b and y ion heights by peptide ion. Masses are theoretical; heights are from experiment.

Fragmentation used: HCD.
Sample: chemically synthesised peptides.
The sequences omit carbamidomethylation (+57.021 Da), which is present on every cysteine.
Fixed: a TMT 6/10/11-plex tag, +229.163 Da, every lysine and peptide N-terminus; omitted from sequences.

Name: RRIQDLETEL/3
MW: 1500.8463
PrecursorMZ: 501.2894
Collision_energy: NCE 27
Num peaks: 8
132.102 260 y1+
261.145 10 y2+
362.192 10 y3+
449.775 130 b5++
506.317 20 b6++
570.838 180 b7++
621.362 230 b8++
685.883 999 b9++

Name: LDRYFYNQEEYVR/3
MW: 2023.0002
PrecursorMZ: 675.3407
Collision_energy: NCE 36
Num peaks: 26
175.119 999 y1+
274.187 100 y2+
307.695 270 b3++
343.254 100 b1+
389.226 40 b4++
437.251 320 y3+
458.281 250 b2+
462.761 110 b5++
544.292 100 b6++
566.293 310 y4+
601.314 190 b7++
614.382 20 b3+
665.343 220 b8++
695.336 190 y5+
729.864 350 b9++
783.870 160 y11++
794.386 559 b10++
823.394 120 y6+
841.384 30 y12++
875.917 140 b11++
924.514 10 b5+
925.452 70 b12++
937.437 150 y7+
1087.577 20 b6+
1100.501 70 y8+
1247.569 30 y9+

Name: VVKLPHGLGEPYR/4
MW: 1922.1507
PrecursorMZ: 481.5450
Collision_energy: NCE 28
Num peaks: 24
175.119 70 y1+
218.121 20 y3++
329.239 10 b1+
378.258 410 b6+++
393.286 390 b3++
396.206 10 y7++
397.266 699 b7+++
434.960 180 b8+++
435.235 220 y3+
449.828 999 b4++
453.967 120 b9+++
496.982 250 b10+++
498.355 130 b5++
513.262 10 y9++
529.333 50 b11+++
564.278 30 y4+
566.884 150 b6++
583.687 10 b12+++
595.395 50 b7++
621.299 280 y5+
734.383 60 y6+
744.969 20 b10++
791.405 230 y7+
928.464 20 y8+

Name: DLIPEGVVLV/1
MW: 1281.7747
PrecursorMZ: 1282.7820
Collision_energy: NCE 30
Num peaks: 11
345.197 70 b1+
458.281 250 b2+
571.365 999 b3+
668.418 20 b4+
712.424 260 y7+
797.461 120 b5+
825.508 20 y8+
854.482 80 b6+
953.551 240 b7+
1052.619 260 b8+
1165.703 190 b9+

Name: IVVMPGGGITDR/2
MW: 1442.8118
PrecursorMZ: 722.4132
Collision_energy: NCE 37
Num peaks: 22
175.119 929 y1+
290.146 50 y2+
343.254 999 b1+
386.701 20 y8++
391.194 40 y3+
442.323 919 b2+
504.278 20 y4+
541.391 989 b3+
561.299 40 y5+
618.321 50 y6+
672.432 769 b4+
675.342 90 y7+
772.395 879 y8+
826.506 60 b6+
883.527 50 b7+
903.435 470 y9+
940.549 260 b8+
1002.504 599 y10+
1053.633 70 b9+
1101.572 849 y11+
1154.681 20 b10+
1269.707 150 b11+

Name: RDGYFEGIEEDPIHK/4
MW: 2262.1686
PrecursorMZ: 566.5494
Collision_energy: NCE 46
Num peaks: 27
193.639 10 b1++
251.153 70 b2++
257.171 490 y2++
279.664 30 b3++
313.713 30 y3++
361.195 30 b4++
362.239 30 y4++
376.276 999 y1+
434.729 80 b5++
484.274 70 y6++
499.251 250 b6++
501.298 50 b2+
513.335 629 y2+
527.761 689 b7++
584.303 190 b8++
626.419 60 y3+
648.825 280 b9++
713.346 70 b10++
721.383 60 b4+
723.471 50 y4+
770.859 180 b11++
868.451 30 b5+
997.494 80 b6+
1054.516 230 b7+
1167.600 20 b8+
1296.642 20 b9+
1540.712 10 b11+

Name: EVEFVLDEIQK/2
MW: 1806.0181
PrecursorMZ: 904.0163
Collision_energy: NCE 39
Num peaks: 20
359.213 999 b1+
376.276 629 y1+
458.281 440 b2+
504.334 490 y2+
587.324 879 b3+
617.418 280 y3+
734.392 699 b4+
746.461 380 y4+
833.461 480 b5+
861.488 230 y5+
946.545 150 b6+
974.572 260 y6+
1061.572 360 b7+
1073.640 130 y7+
1190.614 240 b8+
1220.709 110 y8+
1303.698 90 b9+
1349.751 70 y9+
1431.757 40 b10+
1448.820 60 y10+

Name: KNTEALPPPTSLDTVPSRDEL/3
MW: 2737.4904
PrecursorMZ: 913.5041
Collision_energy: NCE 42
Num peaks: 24
294.218 20 b1++
351.239 30 b2++
401.763 110 b3++
466.284 999 b4++
501.803 549 b5++
532.273 20 y4+
558.345 130 b6++
587.428 70 b1+
606.871 20 b7++
701.471 40 b2+
716.357 130 y6+
763.888 40 y14++
802.519 30 b3+
815.426 30 y7+
916.473 150 y8+
931.561 200 b4+
1002.598 130 b5+
1031.500 40 y9+
1115.682 30 b6+
1144.584 10 y10+
1231.616 30 y11+
1332.664 20 y12+
1429.717 40 y13+
1526.770 20 y14+

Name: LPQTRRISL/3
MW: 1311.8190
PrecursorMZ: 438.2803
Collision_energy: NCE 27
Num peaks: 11
132.102 486 y1+
219.134 611 y2+
343.254 999 b1+
373.238 97 y6++
413.261 180 b5++
437.267 42 y7++
440.307 83 b2+
485.793 486 y8++
488.319 180 y4+
491.311 153 b6++
568.366 153 b3+

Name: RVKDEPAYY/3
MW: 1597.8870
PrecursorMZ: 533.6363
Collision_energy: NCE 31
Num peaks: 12
182.081 220 y1+
193.639 10 b1++
345.145 190 y2+
421.802 20 b3++
479.316 999 b4++
513.234 80 y4+
543.837 330 b5++
592.364 120 b6++
627.882 909 b7++
642.277 60 y5+
709.414 300 b8++
1254.757 10 b7+